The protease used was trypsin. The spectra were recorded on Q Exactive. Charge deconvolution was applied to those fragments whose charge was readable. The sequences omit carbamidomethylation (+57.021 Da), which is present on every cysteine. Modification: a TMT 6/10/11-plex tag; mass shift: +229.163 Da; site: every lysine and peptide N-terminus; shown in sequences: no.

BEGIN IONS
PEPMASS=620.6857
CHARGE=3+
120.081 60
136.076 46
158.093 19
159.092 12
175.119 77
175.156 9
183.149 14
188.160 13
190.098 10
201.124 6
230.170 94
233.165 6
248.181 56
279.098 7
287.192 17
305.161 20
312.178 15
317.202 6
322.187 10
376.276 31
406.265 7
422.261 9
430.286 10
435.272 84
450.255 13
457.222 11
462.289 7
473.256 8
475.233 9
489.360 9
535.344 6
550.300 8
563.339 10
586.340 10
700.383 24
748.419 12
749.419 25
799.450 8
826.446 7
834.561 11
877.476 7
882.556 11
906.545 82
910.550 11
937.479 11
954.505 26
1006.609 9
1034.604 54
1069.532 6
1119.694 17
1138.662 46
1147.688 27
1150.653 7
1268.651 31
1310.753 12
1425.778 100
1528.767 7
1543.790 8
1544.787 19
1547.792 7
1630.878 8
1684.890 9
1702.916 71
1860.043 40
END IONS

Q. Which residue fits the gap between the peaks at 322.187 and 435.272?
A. Delta = 113.085; match: leucine or isoleucine (L/I) (residue mass 113.084).

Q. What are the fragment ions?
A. [(175.119, "y1"), (322.187, "y2"), (435.272, "y3"), (550.300, "y4"), (826.446, "y6"), (954.505, "y7"), (1069.532, "y8"), (287.192, "b1"), (906.545, "b4"), (1034.604, "b5"), (1147.688, "b6"), (1310.753, "b7"), (1425.778, "b8"), (158.093, "y1-NH3"), (305.161, "y2-NH3"), (937.479, "y7-NH3"), (406.265, "a2"), (1006.609, "a5"), (1119.694, "a6"), (1860.043, "parent"), (279.098, "internal YD"), (748.419, "internal FKDQ"), (120.081, "F immonium"), (136.076, "Y immonium"), (230.170, "whole tag")]

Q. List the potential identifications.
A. GFKDQIYDIFR
Conf.: very strong

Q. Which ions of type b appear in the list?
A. b1, b4, b5, b6, b7 and b8.

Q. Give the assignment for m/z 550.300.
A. Peak at m/z 550.300, assigned y4: the last 4 residues (DIFR), charge 1+.